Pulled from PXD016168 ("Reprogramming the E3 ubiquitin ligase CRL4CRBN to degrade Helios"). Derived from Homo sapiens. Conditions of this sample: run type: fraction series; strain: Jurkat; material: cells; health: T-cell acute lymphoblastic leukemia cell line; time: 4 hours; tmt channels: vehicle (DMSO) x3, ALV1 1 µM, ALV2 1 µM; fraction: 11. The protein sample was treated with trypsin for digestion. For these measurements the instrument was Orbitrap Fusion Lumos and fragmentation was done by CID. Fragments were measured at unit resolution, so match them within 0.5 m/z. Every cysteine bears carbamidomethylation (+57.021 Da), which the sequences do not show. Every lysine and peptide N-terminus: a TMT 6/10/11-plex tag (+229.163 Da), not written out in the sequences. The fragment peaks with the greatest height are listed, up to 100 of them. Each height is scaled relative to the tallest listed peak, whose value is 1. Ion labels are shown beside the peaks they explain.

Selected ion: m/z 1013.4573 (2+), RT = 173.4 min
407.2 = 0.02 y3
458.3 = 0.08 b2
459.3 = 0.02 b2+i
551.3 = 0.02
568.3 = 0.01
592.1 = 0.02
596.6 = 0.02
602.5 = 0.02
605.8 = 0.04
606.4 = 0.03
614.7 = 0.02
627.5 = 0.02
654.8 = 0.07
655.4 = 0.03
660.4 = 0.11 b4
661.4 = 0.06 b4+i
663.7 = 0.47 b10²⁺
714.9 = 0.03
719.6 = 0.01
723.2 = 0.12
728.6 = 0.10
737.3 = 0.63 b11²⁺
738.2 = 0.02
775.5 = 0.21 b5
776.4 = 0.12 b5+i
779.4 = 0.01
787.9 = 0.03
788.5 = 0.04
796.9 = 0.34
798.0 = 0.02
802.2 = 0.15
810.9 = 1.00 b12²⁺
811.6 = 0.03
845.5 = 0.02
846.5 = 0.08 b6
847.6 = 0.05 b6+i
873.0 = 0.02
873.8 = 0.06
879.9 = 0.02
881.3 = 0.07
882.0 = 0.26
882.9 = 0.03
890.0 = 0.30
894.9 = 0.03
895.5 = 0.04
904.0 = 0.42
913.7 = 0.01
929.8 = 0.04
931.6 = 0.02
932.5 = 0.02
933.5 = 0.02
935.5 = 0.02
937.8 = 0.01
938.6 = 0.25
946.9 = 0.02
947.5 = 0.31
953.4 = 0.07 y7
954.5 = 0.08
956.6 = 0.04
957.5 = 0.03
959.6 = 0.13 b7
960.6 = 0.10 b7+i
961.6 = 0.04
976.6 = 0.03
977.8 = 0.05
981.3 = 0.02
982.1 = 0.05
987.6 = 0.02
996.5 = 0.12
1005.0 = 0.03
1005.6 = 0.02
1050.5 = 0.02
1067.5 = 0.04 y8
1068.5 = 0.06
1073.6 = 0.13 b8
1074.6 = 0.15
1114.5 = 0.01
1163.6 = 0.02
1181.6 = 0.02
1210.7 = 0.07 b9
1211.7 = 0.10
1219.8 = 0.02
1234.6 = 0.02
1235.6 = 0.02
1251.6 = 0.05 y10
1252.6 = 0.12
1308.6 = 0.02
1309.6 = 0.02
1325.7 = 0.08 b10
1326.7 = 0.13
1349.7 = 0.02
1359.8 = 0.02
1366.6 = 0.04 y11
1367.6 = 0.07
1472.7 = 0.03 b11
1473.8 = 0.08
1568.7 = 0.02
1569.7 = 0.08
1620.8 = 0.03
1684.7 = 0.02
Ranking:
#1 IDSDDALNHDFFWSD, 99%
Mods: only the fixed ones; Chemical formula: C88[13C]4H125N20[15N]O31; Precursor mass error: +2.2 ppm; Share of listed intensity explained: 43%; Bond coverage: 10 of 14; Observed mass: 2024.900 Da; Termini: one end was not made by the enzyme; Order not fixed by the main ion series: I1-D2, S3-D4, W13-D15